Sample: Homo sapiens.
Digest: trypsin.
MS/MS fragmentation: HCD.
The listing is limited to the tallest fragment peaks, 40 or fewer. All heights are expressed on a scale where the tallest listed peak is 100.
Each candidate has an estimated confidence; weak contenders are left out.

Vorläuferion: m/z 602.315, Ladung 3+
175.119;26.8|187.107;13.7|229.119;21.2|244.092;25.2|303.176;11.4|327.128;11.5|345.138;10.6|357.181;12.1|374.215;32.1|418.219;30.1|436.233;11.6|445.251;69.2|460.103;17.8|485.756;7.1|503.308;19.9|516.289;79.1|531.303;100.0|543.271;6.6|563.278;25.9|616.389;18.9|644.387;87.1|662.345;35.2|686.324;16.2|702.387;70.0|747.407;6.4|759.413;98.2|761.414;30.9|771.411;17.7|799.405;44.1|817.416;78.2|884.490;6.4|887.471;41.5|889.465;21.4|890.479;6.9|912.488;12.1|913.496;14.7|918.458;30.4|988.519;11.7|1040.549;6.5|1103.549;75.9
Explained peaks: y1 +R (175.12), y2 +Q (303.18), y3 +A (374.22), y4 +A (445.25), y5 +A (516.29), y7 +VS (702.39), y8 +N(+0.98) (817.42), y9 +T (918.46), b3 +RNF (418.22), b4 +I (531.30), b5 +L (644.39), b6 +D (759.41), b7 +Q (887.47), b8 +T (988.52), b9 +N(+0.98) (1103.55), y8-H2O (799.41), b8-H2O 2+ (485.76), b9-H2O 2+ (543.27), a4 (503.31), a5 (616.39), int. VS (187.11), int. LD (229.12), int. DQ (244.09), int. DQT-H2O (327.13), int. DQT (345.14)
Peptide: RNFILDQTN(+0.98)VSAAAQR, near certain
Modifications: deamidation on N9; Chemical formula: C76H125N25O26; Calculated monoisotopic mass: 1803.9228 Da; Backbone bonds with an ion: 12 of 15; Source protein: Heterogeneous nuclear ribonucleoprotein U (HNRNPU, Q00839); Residues: 575-590; Taxon: Homo sapiens; Neutral mass: 1803.923 Da; Residues whose order the peaks leave open: R1-F3, V10-S11